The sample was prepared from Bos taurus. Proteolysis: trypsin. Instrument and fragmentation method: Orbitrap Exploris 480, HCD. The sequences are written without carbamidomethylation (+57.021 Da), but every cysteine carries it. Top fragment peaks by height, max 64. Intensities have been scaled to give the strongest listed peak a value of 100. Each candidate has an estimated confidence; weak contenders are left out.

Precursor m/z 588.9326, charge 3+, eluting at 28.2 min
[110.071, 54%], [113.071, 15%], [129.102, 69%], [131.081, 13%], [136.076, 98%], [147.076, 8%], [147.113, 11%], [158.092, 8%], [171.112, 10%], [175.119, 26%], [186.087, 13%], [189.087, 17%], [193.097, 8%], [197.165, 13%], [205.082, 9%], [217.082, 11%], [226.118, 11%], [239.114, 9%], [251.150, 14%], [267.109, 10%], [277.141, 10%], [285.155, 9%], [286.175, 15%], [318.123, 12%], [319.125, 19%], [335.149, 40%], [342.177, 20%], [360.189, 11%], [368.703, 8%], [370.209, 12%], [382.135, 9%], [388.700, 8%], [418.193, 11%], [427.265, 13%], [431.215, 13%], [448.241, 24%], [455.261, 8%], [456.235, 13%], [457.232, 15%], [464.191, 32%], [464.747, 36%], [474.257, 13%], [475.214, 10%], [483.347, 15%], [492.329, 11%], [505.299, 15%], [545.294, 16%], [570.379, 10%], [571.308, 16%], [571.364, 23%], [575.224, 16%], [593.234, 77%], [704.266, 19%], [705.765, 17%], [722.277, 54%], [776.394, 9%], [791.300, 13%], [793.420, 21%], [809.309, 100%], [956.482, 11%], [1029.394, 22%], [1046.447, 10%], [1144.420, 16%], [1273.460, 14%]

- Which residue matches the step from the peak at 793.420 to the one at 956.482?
  The peaks are 163.062 apart, matching tyrosine (Y) with residue mass 163.063.

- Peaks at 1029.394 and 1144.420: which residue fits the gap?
  Delta = 115.026; match: aspartate (D) (residue mass 115.027).

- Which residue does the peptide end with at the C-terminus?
  Residue: arginine (R).

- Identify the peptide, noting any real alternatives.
  KIIHEDGYSEEECR
Conf.: firm

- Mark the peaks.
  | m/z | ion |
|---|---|
| 110.071 | imm H |
| 136.076 | imm Y |
| 158.092 | y1-NH3 |
| 175.119 | y1 |
| 189.087 | internal SE-CO |
| 217.082 | internal SE |
| 239.114 | internal HE-CO |
| 251.150 | internal IH |
| 267.109 | internal HE |
| 318.123 | y2-NH3 |
| 335.149 | y2 |
| 360.189 | b6-NH3²⁺ |
| 368.703 | b6²⁺ |
| 382.135 | internal HED |
| 388.700 | b7-NH3²⁺ |
| 464.191 | y3 |
| 492.329 | b4 |
| 575.224 | y4-H2O |
| 593.234 | y4 |
| 704.266 | y5-H2O |
| 705.765 | y11²⁺ |
| 722.277 | y5 |
| 776.394 | b7-NH3 |
| 791.300 | y6-H2O |
| 793.420 | b7 |
| 809.309 | y6 |
| 956.482 | b8 |
| 1029.394 | y8 |
| 1144.420 | y9 |
| 1273.460 | y10 |

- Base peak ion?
  The signal at m/z 809.309 is annotated y6: the last 6 residues (SEEECR), charge 1+.

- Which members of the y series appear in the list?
  y1, y2, y3, y4, y5, y6, y8, y9, y10 and y11.

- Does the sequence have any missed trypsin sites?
  The count is 1, after K1.

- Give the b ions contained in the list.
  b4, b6, b7 and b8.